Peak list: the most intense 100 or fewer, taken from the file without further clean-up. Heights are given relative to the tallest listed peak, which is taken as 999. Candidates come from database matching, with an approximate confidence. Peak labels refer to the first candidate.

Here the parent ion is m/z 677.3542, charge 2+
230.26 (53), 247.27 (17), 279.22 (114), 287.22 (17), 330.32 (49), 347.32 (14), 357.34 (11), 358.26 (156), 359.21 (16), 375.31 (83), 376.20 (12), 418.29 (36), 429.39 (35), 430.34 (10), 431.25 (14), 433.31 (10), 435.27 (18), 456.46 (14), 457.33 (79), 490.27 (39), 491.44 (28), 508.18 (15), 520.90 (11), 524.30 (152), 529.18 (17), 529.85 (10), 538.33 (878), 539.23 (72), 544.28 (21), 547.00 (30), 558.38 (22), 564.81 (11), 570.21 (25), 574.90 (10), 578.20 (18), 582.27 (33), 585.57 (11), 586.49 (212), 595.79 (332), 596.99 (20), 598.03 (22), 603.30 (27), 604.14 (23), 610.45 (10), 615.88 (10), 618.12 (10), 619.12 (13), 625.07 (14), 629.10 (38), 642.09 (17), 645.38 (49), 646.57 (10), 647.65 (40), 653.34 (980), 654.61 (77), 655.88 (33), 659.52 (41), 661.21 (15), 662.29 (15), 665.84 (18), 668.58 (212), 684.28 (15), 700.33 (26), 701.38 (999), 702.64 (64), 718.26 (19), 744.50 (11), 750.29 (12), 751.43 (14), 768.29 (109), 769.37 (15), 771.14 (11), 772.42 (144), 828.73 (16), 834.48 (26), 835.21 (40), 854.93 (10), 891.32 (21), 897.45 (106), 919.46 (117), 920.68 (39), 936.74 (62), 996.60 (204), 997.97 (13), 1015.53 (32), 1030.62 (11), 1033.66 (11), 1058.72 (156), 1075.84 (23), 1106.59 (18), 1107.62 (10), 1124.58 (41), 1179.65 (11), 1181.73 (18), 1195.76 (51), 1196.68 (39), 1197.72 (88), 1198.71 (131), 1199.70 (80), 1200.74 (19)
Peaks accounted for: 279.22 is y(2) +PY; 582.27 is y(4) +FR; 653.34 is y(5) +A; 768.29 is y(6) +D; 897.45 is y(7) +E; 996.60 is y(8) +V; 358.26 is b(1) +(+229.16)-Q; 457.33 is b(2) +V; 586.49 is b(3) +E; 701.38 is b(4) +D; 772.42 is b(5) +A; 919.46 is b(6) +F; 538.33 is b(7)²⁺ +R; 418.29 is y(3)-NH3; 1058.72 is b(7)-NH3; 330.32 is a(1); 429.39 is a(2); 558.38 is a(3); 668.58 is parent-H2O²⁺; 359.21 is b(1)+i; 769.37 is y(6)+i
Plausible peptides:
1. (+229.16)-QVEDAFRPY (confidence 99%)
PTMs: a TMT 6/10/11-plex tag on the N-terminus
Explained intensity: 65%
From protein: Nucleolin S homeolog (PAPYR_8034, A0ABQ8UBH7)
Taxon: Paratrimastix pyriformis
Termini: one end was not made by the enzyme
Stretches of unproven order: P8-Y9

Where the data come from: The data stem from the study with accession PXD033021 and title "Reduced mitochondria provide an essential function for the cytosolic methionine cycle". Sample species: Paratrimastix pyriformis. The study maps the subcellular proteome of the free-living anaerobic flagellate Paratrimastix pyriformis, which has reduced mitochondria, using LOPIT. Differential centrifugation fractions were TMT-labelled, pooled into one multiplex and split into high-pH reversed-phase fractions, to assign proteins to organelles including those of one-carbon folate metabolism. Recorded for this sample: material: cells; tmt channels: differential centrifugation subcellular fractions (LOPIT). Peptides were produced with trypsin as the protease. For these measurements the instrument was Orbitrap Fusion and fragmentation was done by CID. Fragments were measured at unit resolution, so match them within 0.5 m/z.